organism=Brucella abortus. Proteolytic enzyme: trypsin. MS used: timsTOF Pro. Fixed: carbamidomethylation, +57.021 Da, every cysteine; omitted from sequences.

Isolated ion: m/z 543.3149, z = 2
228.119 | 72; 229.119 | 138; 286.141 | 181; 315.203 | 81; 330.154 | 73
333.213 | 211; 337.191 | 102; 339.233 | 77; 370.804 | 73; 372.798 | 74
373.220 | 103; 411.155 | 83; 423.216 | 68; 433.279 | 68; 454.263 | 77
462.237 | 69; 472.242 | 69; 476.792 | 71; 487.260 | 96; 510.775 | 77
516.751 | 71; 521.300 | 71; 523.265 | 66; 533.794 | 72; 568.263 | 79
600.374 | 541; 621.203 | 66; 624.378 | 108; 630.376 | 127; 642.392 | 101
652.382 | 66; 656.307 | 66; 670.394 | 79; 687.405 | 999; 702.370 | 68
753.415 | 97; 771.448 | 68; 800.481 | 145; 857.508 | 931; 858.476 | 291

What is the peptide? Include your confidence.
DLGLSPAVVSK
Probability correct: 0.99
Close rivals: none

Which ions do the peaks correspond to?
b2 = 229.119; b3 = 286.141; y3-H2O = 315.203; y3 = 333.213; y10-H2O++ = 476.792; y6 = 600.374; y7 = 687.405; b8 = 753.415; y8 = 800.481; y9 = 857.508